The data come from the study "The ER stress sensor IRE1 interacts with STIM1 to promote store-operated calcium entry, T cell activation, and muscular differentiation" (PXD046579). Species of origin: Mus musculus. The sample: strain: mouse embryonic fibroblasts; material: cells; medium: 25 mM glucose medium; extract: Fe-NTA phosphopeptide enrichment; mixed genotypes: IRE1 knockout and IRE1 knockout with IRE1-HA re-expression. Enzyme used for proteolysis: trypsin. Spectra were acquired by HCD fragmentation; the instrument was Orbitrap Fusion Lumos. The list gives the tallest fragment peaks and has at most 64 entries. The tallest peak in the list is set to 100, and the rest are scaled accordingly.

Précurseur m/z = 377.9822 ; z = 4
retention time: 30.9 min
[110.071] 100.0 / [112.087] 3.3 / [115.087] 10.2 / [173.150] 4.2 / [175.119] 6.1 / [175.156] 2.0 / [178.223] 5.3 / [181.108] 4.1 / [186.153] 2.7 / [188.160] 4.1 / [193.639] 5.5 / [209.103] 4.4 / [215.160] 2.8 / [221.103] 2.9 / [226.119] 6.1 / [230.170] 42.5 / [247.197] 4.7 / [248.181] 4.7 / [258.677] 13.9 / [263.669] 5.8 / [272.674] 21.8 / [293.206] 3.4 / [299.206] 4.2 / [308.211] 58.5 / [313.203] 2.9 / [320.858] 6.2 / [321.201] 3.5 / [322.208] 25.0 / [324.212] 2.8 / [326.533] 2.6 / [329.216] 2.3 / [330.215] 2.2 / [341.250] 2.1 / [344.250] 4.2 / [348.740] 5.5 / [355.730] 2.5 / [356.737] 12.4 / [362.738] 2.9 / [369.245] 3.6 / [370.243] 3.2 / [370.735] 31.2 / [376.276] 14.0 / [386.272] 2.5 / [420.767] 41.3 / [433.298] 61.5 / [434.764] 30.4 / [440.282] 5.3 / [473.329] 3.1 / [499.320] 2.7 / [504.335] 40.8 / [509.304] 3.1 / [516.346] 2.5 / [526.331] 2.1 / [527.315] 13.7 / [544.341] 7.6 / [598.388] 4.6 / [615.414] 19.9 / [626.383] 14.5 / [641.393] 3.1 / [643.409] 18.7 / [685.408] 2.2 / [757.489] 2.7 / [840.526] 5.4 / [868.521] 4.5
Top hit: (+229.16)-RASVPQHAGK(+229.16), probability 99%
Modified residues: a TMT 6/10/11-plex tag on the N-terminus and a TMT 6/10/11-plex tag on K10
Elemental formula: C60[13C]8H115N19[15N]2O17
Mass error: +0.5 ppm
Intensity explained: 67%
Cleavages seen: 8 of 9
Protein: Nucleolar and coiled-body phosphoprotein 1 (Nolc1, E9Q5C9)
Measured neutral mass: 1507.900 Da
Matched peaks: H immonium at 110.07, y(2) at 433.30, whole tag at 230.17, y(3) at 504.34, b(5) 2+ at 370.74, b(6) 2+ at 434.76, b(4) 2+ at 322.21, b(3) 2+ at 272.67, a(4) at 615.41, b(4) at 643.41, b(4)-NH3 at 626.38, y(1) at 376.28, b(3)-NH3 at 527.32, b(3) at 544.34, internal PQ at 226.12, b(3)-H2O 2+ at 263.67, b(1) 2+ at 193.64, a(6) at 840.53, b(2)-NH3 at 440.28, b(6) at 868.52, internal HA at 209.10, internal HA-CO at 181.11, y(4) 2+ at 321.20, R-NH3 immonium at 112.09, y(4) at 641.39, b(4)-H2O 2+ at 313.20, b(1) at 386.27, a(3) at 516.35, b(3)-H2O at 526.33